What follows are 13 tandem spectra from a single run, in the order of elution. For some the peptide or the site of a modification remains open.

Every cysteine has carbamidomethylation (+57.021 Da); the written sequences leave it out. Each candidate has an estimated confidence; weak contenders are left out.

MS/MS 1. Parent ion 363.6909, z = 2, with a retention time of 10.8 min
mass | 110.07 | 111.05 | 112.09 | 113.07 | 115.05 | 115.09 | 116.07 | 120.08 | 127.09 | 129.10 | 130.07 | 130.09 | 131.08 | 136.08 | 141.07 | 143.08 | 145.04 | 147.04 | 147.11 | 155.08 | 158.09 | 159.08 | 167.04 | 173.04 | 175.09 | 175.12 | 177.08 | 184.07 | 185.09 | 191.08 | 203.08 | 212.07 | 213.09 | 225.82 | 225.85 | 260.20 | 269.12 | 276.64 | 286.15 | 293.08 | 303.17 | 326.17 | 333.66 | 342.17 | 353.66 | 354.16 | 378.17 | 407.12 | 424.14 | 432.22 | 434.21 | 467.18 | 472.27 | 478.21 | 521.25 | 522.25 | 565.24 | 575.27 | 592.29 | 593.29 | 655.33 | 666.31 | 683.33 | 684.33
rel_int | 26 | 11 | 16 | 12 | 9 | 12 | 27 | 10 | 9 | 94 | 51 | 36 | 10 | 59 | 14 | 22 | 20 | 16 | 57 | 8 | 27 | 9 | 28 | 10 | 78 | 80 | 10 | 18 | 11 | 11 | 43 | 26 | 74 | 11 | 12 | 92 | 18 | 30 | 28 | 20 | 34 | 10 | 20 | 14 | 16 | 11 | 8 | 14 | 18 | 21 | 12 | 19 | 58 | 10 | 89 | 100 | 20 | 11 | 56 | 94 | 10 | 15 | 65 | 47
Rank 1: AS(-h2o)NPDLK - 0.55; or ASNPD(-h2o)LK - 0.15
Fragment matches, assuming the first: y1-H2O = 129.10; y2 = 260.20; y4 = 472.27; y1 = 147.11; y1-NH3 = 130.09; b5 = 467.18; b2 = 141.07; a2 = 113.07; y6 = 655.33

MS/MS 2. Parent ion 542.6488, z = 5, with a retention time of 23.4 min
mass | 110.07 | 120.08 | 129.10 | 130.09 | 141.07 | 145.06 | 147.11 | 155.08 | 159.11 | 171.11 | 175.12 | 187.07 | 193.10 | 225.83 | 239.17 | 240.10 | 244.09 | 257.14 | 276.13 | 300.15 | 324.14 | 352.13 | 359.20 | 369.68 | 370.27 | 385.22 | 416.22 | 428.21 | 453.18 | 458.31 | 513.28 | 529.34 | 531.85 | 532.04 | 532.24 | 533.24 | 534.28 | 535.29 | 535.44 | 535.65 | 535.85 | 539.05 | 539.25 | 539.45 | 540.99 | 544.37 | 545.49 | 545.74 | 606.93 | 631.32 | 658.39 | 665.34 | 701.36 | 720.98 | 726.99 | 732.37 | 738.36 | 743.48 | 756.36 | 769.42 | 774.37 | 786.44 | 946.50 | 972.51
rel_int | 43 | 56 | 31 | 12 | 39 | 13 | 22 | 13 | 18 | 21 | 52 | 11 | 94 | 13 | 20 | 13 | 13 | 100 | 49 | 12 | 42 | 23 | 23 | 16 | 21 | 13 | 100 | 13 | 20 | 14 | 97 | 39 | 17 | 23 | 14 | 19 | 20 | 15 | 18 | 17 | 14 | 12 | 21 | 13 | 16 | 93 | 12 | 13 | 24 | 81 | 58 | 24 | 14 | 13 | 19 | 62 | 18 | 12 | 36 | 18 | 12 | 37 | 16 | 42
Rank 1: none found

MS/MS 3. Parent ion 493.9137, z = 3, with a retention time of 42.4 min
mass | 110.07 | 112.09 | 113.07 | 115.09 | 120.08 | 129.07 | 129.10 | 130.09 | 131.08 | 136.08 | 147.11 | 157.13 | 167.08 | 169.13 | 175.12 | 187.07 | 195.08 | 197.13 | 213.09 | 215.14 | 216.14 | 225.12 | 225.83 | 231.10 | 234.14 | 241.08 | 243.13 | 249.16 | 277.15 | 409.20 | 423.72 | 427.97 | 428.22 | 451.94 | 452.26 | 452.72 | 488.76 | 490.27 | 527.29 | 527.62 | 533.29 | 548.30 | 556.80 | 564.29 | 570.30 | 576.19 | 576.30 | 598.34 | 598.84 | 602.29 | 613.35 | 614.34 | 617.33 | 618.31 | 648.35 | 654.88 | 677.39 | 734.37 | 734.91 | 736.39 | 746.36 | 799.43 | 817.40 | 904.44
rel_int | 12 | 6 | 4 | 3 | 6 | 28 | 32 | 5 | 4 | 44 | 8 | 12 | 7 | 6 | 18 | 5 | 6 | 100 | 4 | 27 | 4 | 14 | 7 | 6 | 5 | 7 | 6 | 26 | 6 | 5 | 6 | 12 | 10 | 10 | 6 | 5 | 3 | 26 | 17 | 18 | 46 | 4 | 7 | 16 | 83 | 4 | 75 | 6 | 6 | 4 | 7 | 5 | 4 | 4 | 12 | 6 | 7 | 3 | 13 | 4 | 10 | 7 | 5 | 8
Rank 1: YIEGLSAES(-h2o)NSISK - 0.55; or YIEGLSAE(-h2o)SNSISK - 0.30
Fragment matches, assuming the first: b5 = 576.30; imm Y = 136.08; y1-H2O = 129.10; a2 = 249.16; y7 = 746.36; y9 = 904.44; y1 = 147.11; b2 = 277.15; y1-NH3 = 130.09; y8 = 817.40; y2 = 234.14; y9++ = 452.72; y8++ = 409.20; y12++ = 602.29; y6 = 617.33; y5 = 548.30; b7 = 734.37

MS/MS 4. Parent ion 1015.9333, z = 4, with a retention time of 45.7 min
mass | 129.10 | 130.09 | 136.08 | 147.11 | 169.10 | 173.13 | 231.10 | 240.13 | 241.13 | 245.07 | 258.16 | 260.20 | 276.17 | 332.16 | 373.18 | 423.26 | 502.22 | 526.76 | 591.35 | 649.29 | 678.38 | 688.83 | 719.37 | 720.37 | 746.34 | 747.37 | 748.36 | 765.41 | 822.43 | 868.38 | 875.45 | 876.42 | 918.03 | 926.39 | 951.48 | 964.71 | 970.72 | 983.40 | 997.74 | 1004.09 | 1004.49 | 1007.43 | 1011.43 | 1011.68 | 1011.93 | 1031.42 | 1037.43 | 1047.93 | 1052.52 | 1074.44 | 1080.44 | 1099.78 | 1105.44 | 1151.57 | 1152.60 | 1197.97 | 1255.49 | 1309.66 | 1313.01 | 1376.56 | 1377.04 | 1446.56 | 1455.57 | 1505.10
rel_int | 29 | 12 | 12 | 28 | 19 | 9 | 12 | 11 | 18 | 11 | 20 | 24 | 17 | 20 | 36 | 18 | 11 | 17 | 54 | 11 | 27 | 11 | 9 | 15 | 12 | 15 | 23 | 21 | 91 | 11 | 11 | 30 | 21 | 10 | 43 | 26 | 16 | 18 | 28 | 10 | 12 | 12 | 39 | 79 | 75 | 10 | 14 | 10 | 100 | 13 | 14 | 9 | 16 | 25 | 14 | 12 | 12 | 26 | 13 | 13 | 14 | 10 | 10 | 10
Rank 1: TRN(deam)EFVQKGEADDEDDDEDGQDNQGTVTEGSSPAYLK - 0.98
Chemical formula: C165H250N46O74
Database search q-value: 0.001
Fragment matches: y10 = 1052.52; y8 = 822.43; parent-NH3++++ = 1011.68; parent-NH3++++ isotope = 1011.93; y5 = 591.35; y9 = 951.48; parent-H2O++++ = 1011.43; b3 = 373.18; b7 = 876.42; y1-H2O = 129.10; y1 = 147.11; y6 = 678.38; y13 = 1309.66; y11 = 1151.57; y2 = 260.20; b6 = 748.36; y7 = 765.41; b24+++ = 918.03; PAY internal = 332.16; b2 = 258.16; PA internal = 169.10; b17++ = 983.40; y3 = 423.26; b2-NH3 = 241.13; y10++ = 526.76; b19++ = 1105.44; b26+++ = 970.72; a6 = 720.37; b29+++ = 1080.44; b28+++ = 1037.43; imm Y = 136.08; b13++ = 746.34; b22++ = 1255.49; b21++ = 1197.97; TE internal = 231.10; y1-NH3 = 130.09; b12++ = 688.83; b5 = 649.29; b15++ = 868.38; N(deam)E internal = 245.07; b4 = 502.22; b26++ = 1455.57; b27++ = 1505.10; b26-H2O++ = 1446.56; b18++ = 1047.93; y14++ = 719.37

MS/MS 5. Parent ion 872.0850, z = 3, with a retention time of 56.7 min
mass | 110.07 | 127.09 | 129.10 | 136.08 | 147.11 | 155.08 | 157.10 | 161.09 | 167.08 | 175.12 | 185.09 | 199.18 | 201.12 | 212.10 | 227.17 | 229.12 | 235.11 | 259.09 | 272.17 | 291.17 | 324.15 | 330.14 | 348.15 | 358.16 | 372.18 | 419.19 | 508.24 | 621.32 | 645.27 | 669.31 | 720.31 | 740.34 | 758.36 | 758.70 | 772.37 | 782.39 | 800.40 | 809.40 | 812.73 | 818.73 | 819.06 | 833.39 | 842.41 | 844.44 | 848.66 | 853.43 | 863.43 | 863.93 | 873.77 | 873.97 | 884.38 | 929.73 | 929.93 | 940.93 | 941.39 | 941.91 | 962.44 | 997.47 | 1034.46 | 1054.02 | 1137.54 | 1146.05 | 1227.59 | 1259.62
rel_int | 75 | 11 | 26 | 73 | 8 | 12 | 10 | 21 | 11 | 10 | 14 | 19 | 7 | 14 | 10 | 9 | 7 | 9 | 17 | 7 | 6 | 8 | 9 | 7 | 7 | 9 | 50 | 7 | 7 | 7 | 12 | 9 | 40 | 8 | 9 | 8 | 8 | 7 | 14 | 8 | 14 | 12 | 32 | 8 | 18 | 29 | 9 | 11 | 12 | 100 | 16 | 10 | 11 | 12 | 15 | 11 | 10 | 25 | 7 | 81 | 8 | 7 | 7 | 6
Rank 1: NPDLHEDNVTEQTHHIIIPSYAA - 0.90
Chemical formula: C114H172N32O39
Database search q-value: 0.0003
Fragment matches: b18++ = 1054.02; imm H = 110.07; imm Y = 136.08; y5 = 508.24; b17++ = 997.47; y2 = 161.09; b15++ = 884.38; b2 = 212.10; b16++ = 940.93; PSY internal = 348.15; y14-NH3++ = 782.39; b20-NH3++ = 1137.54; PSY-H2O internal = 330.14; b20++ = 1146.05; y6 = 621.32; b21++ = 1227.59; y3 = 324.15

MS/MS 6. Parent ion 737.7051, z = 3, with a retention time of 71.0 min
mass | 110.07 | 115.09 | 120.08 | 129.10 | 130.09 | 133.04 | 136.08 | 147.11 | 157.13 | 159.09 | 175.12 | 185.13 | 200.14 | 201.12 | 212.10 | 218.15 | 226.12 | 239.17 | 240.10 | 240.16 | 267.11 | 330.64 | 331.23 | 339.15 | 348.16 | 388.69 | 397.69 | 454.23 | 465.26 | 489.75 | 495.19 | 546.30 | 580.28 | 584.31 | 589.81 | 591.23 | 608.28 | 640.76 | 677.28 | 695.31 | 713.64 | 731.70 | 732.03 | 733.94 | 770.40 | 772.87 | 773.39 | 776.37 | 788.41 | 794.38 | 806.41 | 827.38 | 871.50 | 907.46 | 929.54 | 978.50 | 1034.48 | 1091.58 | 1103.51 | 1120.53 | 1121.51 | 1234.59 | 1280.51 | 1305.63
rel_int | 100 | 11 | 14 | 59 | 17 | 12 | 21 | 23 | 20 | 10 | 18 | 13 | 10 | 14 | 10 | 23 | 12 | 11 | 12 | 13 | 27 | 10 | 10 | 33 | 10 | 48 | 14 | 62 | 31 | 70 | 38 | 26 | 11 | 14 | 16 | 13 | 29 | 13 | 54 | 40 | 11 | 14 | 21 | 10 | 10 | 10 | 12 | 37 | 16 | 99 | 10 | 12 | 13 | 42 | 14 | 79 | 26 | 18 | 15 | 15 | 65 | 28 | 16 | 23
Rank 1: HENNLSVLAISNMEASST(-h2o)LAK - 0.25; or HENNLSVLAISNMEAS(-h2o)STLAK - 0.25; or HENNLSVLAISNMEASS(-h2o)TLAK - 0.25; or HENNLSVLAISNME(-h2o)ASSTLAK - 0.15
Fragment matches, assuming the first: imm H = 110.07; b7 = 794.38; b9 = 978.50; b9++ = 489.75; b8++ = 454.23; y1-H2O = 129.10; b7-H2O++ = 388.69; b8 = 907.46; b6 = 695.31; b4 = 495.19; b7-H2O = 776.37; b6-H2O++ = 339.15; b5 = 608.28; b2 = 267.11; b10++ = 546.30; y2 = 218.15; y1 = 147.11; parent-NH3+++ = 732.03; LA-CO internal = 157.13; b10 = 1091.58; y1-NH3 = 130.09; y8 = 788.41; b11++ = 589.81; y11 = 1120.53; y11-NH3 = 1103.51; b7++ = 397.69; y2-NH3 = 201.12; parent-H2O+++ = 731.70; LA internal = 185.13; a5 = 580.28; y2-H2O = 200.14; y8-H2O = 770.40; y3 = 331.23; b6++ = 348.16

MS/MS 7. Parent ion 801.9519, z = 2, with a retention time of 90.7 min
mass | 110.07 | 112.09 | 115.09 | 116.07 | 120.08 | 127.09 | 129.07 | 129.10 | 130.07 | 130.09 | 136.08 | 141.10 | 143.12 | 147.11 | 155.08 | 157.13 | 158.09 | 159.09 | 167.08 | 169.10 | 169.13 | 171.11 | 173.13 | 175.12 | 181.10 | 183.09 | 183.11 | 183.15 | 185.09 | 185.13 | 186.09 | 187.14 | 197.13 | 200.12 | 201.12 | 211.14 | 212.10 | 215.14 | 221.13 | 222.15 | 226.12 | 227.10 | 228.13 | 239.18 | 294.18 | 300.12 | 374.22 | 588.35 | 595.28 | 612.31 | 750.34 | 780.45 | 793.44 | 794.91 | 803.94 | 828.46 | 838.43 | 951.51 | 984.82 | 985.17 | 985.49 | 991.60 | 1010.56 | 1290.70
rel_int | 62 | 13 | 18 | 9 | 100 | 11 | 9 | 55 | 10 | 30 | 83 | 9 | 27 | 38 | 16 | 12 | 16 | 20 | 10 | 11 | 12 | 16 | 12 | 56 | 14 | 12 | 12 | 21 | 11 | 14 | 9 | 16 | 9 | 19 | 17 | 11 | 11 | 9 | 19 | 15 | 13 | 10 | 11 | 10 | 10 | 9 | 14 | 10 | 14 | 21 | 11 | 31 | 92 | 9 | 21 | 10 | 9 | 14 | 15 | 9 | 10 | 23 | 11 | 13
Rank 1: (carb)-RLPSDVVTGYLALR - 0.35
Fragment matches: parent-NH3++ = 793.44; imm Y = 136.08; y1 = 175.12; y9 = 991.60; b5 = 612.31; b1 = 200.12; y1-NH3 = 158.09; b5-NH3 = 595.28; b9-NH3 = 951.51; y12 = 1290.70; imm R-NH3 = 112.09; PSD internal = 300.12

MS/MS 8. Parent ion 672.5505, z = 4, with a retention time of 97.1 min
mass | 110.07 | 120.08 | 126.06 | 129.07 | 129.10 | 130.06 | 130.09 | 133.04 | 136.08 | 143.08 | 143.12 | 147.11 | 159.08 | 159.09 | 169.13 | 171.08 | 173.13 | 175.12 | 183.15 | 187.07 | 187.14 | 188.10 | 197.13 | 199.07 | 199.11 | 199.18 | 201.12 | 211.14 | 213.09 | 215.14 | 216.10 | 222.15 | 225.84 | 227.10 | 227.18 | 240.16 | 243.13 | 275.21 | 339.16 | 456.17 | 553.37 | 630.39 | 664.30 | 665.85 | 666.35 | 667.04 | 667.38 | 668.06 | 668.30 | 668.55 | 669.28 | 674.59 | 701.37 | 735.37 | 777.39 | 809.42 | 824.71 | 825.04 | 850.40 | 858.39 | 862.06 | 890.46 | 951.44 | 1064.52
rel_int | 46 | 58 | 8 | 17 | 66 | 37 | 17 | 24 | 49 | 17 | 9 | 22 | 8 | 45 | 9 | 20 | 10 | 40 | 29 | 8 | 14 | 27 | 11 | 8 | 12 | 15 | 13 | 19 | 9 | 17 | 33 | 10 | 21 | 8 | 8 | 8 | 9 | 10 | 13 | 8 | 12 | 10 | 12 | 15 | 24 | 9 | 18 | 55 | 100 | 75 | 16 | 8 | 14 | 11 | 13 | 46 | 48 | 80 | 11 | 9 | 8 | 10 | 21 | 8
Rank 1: NTGDADQWCPLLETLTDAEMEKK and a sodium ion in place of a proton (+21.982 Da), position not fixed by the fragments - 0.40
Fragment matches: parent-NH3++++ = 668.30; y21+++ isotope = 825.04; parent-NH3++++ isotope = 668.55; y1-H2O = 129.10; parent-H2O++++ = 668.06; y21+++ = 824.71; y14++ = 809.42; imm W = 159.09; b2 = 216.10; a2 = 188.10; imm C(cam) = 133.04; y1 = 147.11; y8 = 951.44; y1-NH3 = 130.09; y6 = 735.37; y7 = 850.40; y2 = 275.21; y22+++ = 858.39; b2-NH3 = 199.07; y9 = 1064.52

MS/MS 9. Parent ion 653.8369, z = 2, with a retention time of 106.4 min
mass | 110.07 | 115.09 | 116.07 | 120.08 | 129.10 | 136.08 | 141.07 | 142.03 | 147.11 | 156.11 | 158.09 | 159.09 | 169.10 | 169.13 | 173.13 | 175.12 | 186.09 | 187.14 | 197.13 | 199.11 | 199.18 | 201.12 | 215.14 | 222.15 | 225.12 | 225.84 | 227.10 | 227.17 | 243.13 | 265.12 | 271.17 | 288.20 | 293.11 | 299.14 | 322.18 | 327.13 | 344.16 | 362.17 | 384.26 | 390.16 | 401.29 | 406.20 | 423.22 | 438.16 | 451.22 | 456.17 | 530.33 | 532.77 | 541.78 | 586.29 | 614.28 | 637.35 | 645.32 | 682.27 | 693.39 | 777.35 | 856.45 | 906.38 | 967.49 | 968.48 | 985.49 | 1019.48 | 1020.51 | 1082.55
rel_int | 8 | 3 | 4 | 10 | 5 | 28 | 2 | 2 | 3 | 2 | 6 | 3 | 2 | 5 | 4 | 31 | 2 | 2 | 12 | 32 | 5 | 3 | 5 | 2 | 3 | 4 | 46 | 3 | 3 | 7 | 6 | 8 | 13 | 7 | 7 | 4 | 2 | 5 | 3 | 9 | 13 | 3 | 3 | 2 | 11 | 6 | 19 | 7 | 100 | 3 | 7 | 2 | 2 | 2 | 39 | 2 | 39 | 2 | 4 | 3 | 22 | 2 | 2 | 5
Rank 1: (pyro)-ELPEYYELIR - 0.75
Fragment matches: y8++ = 541.78; PE internal = 227.10; y6 = 856.45; y5 = 693.39; PE-CO internal = 199.11; y1 = 175.12; imm Y = 136.08; y7 = 985.49; y4 = 530.33; y3 = 401.29; EY internal = 293.11; a2 = 197.13; b4 = 451.22; PEY internal = 390.16; y2 = 288.20; b3 = 322.18; EY-CO internal = 265.12; b5 = 614.28; y8-H2O++ = 532.77; YY-CO internal = 299.14; y1-NH3 = 158.09; EYY internal = 456.17; y2-NH3 = 271.17; EL-CO internal = 215.14; y8 = 1082.55; LI-CO internal = 199.18; YY internal = 327.13; y7-H2O = 967.49; y7-NH3 = 968.48; a5 = 586.29; YEL internal = 406.20; b2 = 225.12; EL internal = 243.13; y3-NH3 = 384.26; a4 = 423.22; LI internal = 227.17; b6 = 777.35; b7 = 906.38; b8 = 1019.48; PEYYE internal = 682.27; EYY-H2O internal = 438.16; parent-NH3++ = 645.32

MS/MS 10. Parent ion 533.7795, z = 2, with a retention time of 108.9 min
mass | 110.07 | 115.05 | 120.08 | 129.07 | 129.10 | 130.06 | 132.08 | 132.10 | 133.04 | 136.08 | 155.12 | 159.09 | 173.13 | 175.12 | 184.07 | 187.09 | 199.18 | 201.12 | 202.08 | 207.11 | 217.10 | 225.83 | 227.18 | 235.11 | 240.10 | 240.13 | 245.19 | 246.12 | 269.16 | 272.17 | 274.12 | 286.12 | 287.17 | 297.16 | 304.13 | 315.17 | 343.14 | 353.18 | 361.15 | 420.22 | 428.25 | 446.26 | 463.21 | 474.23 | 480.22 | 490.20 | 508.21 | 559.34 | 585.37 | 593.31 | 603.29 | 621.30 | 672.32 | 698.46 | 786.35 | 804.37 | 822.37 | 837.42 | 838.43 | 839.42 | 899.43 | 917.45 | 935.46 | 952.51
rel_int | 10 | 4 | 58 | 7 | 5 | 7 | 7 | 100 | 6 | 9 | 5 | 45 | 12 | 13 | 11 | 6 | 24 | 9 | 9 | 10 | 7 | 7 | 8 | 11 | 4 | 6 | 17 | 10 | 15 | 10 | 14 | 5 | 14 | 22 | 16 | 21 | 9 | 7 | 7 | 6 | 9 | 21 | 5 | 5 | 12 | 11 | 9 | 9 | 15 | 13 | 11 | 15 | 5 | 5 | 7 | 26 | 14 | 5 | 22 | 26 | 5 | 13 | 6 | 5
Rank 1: FSSWIGGSIL - 0.99
Chemical formula: C51H75N11O14
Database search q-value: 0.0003
Fragment matches: y1 = 132.10; imm F = 120.08; imm W = 159.09; b8-H2O = 804.37; IGGS internal = 315.17; y5 = 446.26; y2 = 245.19; b3-H2O = 304.13; b5 = 621.30; b8 = 822.37; SW internal = 274.12; a5 = 593.31; b9-H2O = 917.45; SI-CO internal = 173.13; a4 = 480.22; b4-H2O = 490.20; GGS-H2O internal = 184.07; b2 = 235.11; b5-H2O = 603.29; SW-CO internal = 246.12; a2 = 207.11; GGS internal = 202.08; b4 = 508.21; SI internal = 201.12; y6 = 559.34; y5-H2O = 428.25; SSW-H2O internal = 343.14; y2-H2O = 227.18; b2-H2O = 217.10; SSW internal = 361.15; b9 = 935.46; SSWI internal = 474.23; GG internal = 115.05

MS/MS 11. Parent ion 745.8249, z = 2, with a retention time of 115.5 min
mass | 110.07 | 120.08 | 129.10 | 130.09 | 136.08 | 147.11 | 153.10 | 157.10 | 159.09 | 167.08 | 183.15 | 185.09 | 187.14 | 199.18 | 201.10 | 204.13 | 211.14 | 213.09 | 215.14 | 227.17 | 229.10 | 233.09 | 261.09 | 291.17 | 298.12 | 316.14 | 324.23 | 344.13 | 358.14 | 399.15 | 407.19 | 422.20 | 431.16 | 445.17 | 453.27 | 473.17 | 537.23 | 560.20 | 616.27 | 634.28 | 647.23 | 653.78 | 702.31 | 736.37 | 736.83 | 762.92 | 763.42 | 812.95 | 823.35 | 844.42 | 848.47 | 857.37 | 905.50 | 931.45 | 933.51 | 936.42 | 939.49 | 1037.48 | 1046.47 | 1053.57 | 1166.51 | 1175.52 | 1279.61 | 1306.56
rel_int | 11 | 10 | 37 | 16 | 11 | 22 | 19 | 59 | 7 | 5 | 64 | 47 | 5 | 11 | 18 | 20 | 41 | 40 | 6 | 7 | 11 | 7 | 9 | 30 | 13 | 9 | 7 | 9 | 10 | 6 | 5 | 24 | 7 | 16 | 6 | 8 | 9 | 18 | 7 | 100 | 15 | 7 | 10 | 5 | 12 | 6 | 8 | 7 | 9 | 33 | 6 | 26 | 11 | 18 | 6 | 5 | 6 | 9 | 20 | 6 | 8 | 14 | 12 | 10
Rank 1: SPMEDSPIPDMSGK - 0.99
Chemical formula: C61H99N15O24S2
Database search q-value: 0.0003
Fragment matches: y6 = 634.28; PI-CO internal = 183.15; a2 = 157.10; b2 = 185.09; PI internal = 211.14; PD internal = 213.09; y1-H2O = 129.10; y8 = 844.42; y3 = 291.17; b8 = 857.37; y4 = 422.20; y1 = 147.11; y2 = 204.13; y10 = 1046.47; y9 = 931.45; b5 = 560.20; PM-CO internal = 201.10; b4 = 445.17; y1-NH3 = 130.09; b6 = 647.23; y11 = 1175.52; b3-H2O = 298.12; parent-H2O++ = 736.83; PM internal = 229.10; y13++ = 702.31; y12 = 1306.56; PME internal = 358.14; PDM internal = 344.13; b3 = 316.14; ME internal = 261.09; y5 = 537.23; PMED internal = 473.17; PDMS internal = 431.16; ME-CO internal = 233.09; y12++ = 653.78; y6-H2O = 616.27; b2-H2O = 167.08

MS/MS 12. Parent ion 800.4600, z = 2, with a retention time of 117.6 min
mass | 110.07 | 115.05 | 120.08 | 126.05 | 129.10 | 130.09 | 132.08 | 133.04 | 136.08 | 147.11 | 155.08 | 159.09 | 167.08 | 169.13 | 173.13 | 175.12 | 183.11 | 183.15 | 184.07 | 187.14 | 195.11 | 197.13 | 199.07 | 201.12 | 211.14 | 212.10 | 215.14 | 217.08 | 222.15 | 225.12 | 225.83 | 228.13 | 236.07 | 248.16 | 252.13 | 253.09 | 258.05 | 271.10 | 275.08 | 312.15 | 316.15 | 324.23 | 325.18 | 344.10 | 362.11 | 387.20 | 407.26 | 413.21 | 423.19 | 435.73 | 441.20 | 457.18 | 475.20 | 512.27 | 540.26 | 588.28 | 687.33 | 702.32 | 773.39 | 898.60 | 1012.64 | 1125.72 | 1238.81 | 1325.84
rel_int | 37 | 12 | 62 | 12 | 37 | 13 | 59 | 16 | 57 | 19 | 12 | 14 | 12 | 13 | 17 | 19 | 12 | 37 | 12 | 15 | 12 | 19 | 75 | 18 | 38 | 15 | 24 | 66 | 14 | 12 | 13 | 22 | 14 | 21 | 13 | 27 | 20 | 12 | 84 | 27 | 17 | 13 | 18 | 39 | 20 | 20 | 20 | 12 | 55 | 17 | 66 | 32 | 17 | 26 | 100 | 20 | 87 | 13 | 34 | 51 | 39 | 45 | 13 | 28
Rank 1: NCSILNPLLTLLTK - 0.99
Chemical formula: C71H126N18O21S
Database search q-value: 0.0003
Fragment matches: b2 = 275.08; y8 = 898.60; y10 = 1125.72; b3-H2O = 344.10; y9 = 1012.64; y1-H2O = 129.10; b4-H2O = 457.18; y12 = 1325.84; y2 = 248.16; b2-NH3 = 258.05; b3 = 362.11; b5 = 588.28; y1 = 147.11; b4 = 475.20; imm C(cam) = 133.04; y11 = 1238.81; PLL internal = 324.23; b6 = 702.32; y1-NH3 = 130.09

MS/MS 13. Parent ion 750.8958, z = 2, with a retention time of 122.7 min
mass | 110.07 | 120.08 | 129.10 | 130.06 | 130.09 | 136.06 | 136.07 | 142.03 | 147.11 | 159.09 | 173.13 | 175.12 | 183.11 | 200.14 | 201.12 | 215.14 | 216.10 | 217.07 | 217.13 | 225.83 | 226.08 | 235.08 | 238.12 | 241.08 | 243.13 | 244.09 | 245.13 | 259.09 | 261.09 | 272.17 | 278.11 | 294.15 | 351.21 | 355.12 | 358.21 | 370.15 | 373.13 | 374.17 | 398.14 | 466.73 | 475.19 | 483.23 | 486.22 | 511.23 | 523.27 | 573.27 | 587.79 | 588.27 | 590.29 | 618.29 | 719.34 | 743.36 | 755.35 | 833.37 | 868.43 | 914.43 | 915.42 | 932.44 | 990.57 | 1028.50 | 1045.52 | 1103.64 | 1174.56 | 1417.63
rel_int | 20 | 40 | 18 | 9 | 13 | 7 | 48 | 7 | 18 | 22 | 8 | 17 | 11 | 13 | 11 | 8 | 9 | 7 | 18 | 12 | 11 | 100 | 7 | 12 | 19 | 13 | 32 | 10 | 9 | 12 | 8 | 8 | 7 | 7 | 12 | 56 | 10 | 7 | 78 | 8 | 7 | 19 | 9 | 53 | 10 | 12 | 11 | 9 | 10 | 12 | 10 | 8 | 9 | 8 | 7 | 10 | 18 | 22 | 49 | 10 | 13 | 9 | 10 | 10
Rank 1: HN(-nh3)YLPFIMELLK - 0.75
Fragment matches: b2 = 235.08; b3 = 398.14; a3 = 370.15; b4 = 511.23; y8 = 990.57; imm Y = 136.07; imm F = 120.08; PF internal = 245.13; imm H = 110.07; EL internal = 243.13; a4 = 483.23; y1 = 147.11; y1-H2O = 129.10; PF-CO internal = 217.13; y1-NH3 = 130.09; PFIME internal = 618.29; LPF internal = 358.21; b6 = 755.35; ME internal = 261.09; y9 = 1103.64; EL-CO internal = 215.14; b2-H2O = 217.07; b7 = 868.43; N(-nh3)YL internal = 374.17

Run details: The specimen is from Homo sapiens. The proteins were cleaved with trypsin. Fragment spectra were generated by HCD and measured on Q Exactive.